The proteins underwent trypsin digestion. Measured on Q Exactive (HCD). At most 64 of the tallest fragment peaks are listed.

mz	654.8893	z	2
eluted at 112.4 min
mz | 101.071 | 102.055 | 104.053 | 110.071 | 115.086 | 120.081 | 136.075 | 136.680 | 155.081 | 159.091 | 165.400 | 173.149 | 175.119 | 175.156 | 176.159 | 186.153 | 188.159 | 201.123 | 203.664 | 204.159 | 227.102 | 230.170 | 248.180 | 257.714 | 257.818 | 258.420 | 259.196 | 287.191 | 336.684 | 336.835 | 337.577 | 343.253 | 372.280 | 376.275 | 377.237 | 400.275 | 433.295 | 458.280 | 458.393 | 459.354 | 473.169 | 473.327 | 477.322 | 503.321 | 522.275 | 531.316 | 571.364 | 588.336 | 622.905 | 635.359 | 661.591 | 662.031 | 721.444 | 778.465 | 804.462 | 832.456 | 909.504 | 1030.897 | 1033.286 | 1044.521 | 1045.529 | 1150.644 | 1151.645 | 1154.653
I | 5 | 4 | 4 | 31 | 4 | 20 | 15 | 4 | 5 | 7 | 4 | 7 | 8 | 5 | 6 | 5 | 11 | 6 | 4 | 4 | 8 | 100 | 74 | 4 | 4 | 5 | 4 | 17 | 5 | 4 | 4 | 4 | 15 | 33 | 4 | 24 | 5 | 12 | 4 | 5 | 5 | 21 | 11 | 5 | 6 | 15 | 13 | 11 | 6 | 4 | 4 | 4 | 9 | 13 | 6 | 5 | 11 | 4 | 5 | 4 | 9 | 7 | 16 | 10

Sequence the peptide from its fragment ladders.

Precursor (2+) at m/z 654.8893: neutral mass 1307.764 Da.

The y-ion series, read from the C-terminus, with a start of 19.018 (water plus a proton):
y1 376.275: +357.257 = K(+229.16)
y2 477.322: +101.047 = T
y4 721.444: +244.122 = a gap that fits F + P, or L/I + M (order open)
y5 778.465: +57.021 = G
y6 909.504: +131.039 = M
Subtracting the last y ion from MH+: 399.27 = a gap that fits A + V, or G + L/I, after taking off the terminal +229.16 (order open)

b ions read from the N-terminal end; the starting point is a proton (1.007):
b1 287.191: +286.184 = G with the terminal +229.16
b2 400.275: +113.084 = L/I
b3 531.316: +131.041 = M
b4 588.336: +57.020 = G
b6 832.456: +244.120 = a gap that fits F + P, or L/I + M (order open)
Mass difference, last b ion to MH+ minus H2O: 458.30 = a gap that fits K(+229.16) + T (order open)

So far the sequence reads [TMT6plex]-GLMG[gap 244.120]TK[TMT6plex], with masses in place of the unread parts. I and L are not distinguished.

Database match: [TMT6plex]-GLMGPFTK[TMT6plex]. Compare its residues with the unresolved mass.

PF weighs 244.121, for the gap of 244.120.
Calculated mass 1307.768 Da; observed 1307.764 Da.

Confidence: 99%
Ions assigned:
376.275  y1
477.322  y2
721.444  y4
778.465  y5
909.504  y6
287.191  b1
400.275  b2
531.316  b3
588.336  b4
832.456  b6
259.196  a1
372.280  a2
503.321  a3
804.462  a6
104.053  immonium M
120.081  immonium F
230.170  cleaved tag